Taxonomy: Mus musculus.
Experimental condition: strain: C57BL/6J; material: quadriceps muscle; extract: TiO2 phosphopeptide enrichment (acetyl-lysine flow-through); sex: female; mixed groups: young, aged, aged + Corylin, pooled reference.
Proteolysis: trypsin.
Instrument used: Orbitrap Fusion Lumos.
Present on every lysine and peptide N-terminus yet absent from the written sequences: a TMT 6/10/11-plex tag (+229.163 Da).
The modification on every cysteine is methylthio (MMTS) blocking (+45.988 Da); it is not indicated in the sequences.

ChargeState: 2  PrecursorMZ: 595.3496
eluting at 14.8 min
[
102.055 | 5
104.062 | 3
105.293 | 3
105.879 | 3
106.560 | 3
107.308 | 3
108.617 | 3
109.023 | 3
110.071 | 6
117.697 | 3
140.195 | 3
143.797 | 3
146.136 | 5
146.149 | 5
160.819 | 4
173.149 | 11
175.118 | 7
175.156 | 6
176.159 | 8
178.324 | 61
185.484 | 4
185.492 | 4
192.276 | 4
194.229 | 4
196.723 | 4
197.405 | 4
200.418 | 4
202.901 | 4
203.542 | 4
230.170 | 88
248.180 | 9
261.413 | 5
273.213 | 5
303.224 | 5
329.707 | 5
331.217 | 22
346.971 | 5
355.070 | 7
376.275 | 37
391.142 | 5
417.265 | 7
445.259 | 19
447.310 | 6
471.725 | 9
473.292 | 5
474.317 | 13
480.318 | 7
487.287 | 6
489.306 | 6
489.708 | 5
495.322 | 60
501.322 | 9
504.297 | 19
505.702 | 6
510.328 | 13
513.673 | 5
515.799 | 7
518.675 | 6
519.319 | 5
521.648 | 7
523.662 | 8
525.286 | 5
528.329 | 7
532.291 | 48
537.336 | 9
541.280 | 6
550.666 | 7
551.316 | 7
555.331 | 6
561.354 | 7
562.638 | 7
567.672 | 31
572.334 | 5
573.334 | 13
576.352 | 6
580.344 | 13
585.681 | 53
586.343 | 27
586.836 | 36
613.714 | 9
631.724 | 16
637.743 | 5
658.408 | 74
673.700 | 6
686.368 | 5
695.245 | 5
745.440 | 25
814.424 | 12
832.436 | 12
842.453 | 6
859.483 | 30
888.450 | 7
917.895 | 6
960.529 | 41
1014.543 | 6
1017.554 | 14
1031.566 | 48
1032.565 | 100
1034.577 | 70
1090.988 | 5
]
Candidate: TNSPGQK
Est. probability: 99%
Chemical formula: C45[13C]8H90N12[15N]2O16
Calculated monoisotopic mass: 1188.6868 Da
Error: -1.8 ppm
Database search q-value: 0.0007
Annotated peaks: 230.17 -> tag ion, 303.22 -> a1, 329.71 -> y4++, 331.22 -> b1, 376.28 -> y1, 417.27 -> a2, 445.26 -> b2, 504.30 -> a3, 532.29 -> b3, 561.35 -> y3, 586.34 -> parent-H2O++, 586.84 -> parent-NH3++, 658.41 -> y4, 686.37 -> b5, 745.44 -> y5, 814.42 -> b6, 842.45 -> y6-NH3, 859.48 -> y6